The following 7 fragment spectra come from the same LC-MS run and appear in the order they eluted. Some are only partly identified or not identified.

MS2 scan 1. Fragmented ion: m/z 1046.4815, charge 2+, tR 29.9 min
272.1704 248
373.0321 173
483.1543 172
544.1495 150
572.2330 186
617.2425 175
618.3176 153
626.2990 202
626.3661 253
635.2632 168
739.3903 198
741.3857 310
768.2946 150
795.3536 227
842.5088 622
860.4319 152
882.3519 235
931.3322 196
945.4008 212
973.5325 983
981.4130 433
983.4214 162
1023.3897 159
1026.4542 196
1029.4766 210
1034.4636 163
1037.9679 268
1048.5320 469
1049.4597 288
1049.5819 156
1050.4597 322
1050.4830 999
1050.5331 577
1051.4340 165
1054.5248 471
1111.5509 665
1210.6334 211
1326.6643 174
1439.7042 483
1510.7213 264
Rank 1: TSTEYAN(deam)NVGPSQQDNLPR 0.60; alternatively TSTEYANN(deam)VGPSQQDNLPR 0.30
These differ only in where the modification sits.
Ions assigned, taking the likeliest candidate: y2 272.1704; b6-H2O 635.2632; b7 768.2946; b8 882.3519; b9 981.4130; parent-NH3^2 1037.9679; y9 1054.5248; y10 1111.5509; y11 1210.6334; y13 1439.7042; y14 1510.7213

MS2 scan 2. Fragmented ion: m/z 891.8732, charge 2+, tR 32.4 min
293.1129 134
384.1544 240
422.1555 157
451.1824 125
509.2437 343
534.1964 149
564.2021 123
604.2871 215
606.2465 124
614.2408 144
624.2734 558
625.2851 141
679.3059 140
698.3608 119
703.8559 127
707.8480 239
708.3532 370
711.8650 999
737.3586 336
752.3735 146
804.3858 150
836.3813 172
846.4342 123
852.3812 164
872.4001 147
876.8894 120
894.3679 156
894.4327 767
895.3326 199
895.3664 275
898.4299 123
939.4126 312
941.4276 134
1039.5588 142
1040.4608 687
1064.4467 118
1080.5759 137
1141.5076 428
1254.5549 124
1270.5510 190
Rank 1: GYYEETTSDIN(deam)GNYR 0.98
Ions assigned: b3 384.1544; int(YEE) 422.1555; y4 509.2437; y5 624.2734; y6 737.3586; y7 852.3812; y8 939.4126; y9 1040.4608; y10 1141.5076; y11 1270.5510

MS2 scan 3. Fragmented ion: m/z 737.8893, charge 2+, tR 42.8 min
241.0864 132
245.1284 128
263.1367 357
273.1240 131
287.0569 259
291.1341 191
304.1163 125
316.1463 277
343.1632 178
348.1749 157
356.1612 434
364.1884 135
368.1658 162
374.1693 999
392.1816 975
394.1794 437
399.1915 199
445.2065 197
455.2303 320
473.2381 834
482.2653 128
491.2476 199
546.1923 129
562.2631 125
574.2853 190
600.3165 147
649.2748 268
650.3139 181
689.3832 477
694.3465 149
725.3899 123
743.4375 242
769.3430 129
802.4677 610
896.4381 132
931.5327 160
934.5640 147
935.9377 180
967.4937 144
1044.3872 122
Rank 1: DLSTQQISDINLK 0.65; alternatively something else 0.35
Ions assigned: b3 316.1463; b4-H2O 399.1915; y6 689.3832; y7 802.4677

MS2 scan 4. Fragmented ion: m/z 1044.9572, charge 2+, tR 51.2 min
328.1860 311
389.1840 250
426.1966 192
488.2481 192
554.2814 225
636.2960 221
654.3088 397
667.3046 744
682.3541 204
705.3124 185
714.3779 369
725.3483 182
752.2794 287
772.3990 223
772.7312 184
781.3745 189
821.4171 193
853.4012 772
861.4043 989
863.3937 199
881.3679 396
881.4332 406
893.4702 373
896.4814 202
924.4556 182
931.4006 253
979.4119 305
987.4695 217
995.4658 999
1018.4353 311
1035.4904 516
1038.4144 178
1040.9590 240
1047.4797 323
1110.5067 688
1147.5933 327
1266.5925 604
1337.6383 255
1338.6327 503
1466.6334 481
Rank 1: EVVGS(ph)AEAGVDAASVSEEFR 0.85; alternatively something else 0.15
Source protein: Ovalbumin (SERPINB14, P01012)
Organism: Gallus gallus
Ions assigned: b3 328.1860; b7-H3PO4 654.3088; y5 667.3046; b8-H3PO4 725.3483; b7 752.2794; y7 853.4012; y17^2 881.3679; b10-H3PO4 881.4332; b10 979.4119; y9 995.4658; y10 1110.5067; y12 1266.5925; y13 1337.6383

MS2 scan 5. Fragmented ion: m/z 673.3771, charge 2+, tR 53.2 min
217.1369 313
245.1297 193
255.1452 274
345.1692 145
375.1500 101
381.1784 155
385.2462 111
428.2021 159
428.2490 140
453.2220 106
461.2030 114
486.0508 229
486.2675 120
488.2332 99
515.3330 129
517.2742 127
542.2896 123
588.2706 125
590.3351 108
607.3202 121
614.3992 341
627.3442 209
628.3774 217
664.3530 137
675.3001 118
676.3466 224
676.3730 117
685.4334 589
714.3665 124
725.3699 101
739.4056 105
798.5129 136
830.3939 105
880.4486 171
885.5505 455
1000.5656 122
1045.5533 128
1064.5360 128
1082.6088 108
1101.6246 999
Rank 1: MITDSLAVVLQR 0.99
Source protein: Beta-galactosidase (lacZ, P00722)
Organism: Escherichia coli
Specificity: one end was not made by the enzyme
Ions assigned: a2 217.1369; b2 245.1297; b4 461.2030; y4 515.3330; y5 614.3992; y6 685.4334; y7 798.5129; y8 885.5505; y9 1000.5656; y10 1101.6246

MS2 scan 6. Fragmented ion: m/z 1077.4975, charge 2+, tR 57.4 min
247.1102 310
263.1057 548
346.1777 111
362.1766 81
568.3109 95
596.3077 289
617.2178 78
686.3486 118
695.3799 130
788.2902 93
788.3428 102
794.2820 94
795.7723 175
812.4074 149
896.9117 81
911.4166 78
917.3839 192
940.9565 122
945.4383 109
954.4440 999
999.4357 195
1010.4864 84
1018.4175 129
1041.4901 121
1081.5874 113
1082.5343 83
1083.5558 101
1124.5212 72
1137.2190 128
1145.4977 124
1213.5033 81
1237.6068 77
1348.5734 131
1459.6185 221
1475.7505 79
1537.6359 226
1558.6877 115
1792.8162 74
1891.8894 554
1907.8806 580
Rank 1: YGLYVVDEANIETHGMVPM(ox) 0.70; alternatively YGLYVVDEANIETHGMVP(ox)M 0.10; alternatively YGLYVVDEANIETHGM(ox)VPM 0.05
These differ only in where the modification sits.
Source protein: Beta-galactosidase (lacZ, P00722)
Organism: Escherichia coli
Ions assigned, taking the likeliest candidate: y2 263.1057; y3 362.1766; a5 568.3109; b5 596.3077; b6 695.3799; y7 788.3428; b16^2 896.9117; y8 917.3839; b9 1010.4864; b10 1124.5212; b11 1237.6068; y13 1459.6185; y14 1558.6877; b16 1792.8162; b17 1891.8894

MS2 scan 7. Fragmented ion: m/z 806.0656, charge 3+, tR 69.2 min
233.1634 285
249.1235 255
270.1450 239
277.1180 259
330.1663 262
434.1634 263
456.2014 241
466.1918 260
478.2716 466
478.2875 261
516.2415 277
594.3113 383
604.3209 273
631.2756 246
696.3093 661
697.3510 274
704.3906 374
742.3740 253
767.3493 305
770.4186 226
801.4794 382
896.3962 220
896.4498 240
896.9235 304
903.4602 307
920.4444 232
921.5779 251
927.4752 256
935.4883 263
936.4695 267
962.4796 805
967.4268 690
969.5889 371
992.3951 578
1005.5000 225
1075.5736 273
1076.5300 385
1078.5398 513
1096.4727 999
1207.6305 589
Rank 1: AVVELHTADGTLIEAEACDVGFR 0.90
Source protein: Beta-galactosidase (lacZ, P00722)
Organism: Escherichia coli
Ions assigned: y4 478.2716; b12^2 604.3209; y6 696.3093; y7 767.3493; y8 896.3962; b9 936.4695; y9 967.4268; b11-H2O 1076.5300; y10 1096.4727; b12 1207.6305

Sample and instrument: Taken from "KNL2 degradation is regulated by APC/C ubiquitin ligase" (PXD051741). Sample species: Arabidopsis thaliana. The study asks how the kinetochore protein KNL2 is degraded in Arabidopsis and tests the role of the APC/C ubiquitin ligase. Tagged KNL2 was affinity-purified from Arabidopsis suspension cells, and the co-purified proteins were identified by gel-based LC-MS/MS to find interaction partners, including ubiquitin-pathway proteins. The sample: extract: IgG bead affinity purification, in-gel tryptic digest. Digested with trypsin. Acquisition was done on maXis.